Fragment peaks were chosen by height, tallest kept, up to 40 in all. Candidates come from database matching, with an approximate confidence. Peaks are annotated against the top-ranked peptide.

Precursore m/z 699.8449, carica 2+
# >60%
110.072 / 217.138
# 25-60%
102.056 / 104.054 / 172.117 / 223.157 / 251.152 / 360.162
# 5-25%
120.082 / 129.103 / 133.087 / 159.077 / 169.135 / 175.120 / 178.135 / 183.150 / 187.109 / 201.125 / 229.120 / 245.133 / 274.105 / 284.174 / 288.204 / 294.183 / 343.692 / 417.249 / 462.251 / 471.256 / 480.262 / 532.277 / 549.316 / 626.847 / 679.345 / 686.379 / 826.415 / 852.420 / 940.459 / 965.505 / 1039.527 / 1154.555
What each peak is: {"217.138": "a2", "104.054": "imm M", "102.056": "imm E", "360.162": "b3", "940.459": "y7", "175.120": "y1", "120.082": "imm F", "1154.555": "y9", "245.133": "b2", "288.204": "y2", "417.249": "y3", "679.345": "y5", "826.415": "y6", "1039.527": "y8", "229.120": "LD internal", "201.125": "LD-CO internal", "532.277": "y4"}
Possible peptides: {"MLDVNFFDELR": "99%"}
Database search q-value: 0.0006 | Neutral mass: 1397.675 Da

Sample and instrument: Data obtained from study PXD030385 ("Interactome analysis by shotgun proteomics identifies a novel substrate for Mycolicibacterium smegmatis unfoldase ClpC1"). The sample was obtained from Mycolicibacterium smegmatis MC2 155. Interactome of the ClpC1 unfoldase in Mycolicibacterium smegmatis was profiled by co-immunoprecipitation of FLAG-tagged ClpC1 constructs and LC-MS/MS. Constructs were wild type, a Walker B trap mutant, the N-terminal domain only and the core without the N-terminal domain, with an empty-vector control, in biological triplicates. The sample: strain: MC2155; treatment: anti-FLAG co-immunoprecipitation. Proteins were subjected to digestion with trypsin. These spectra were measured on Q Exactive.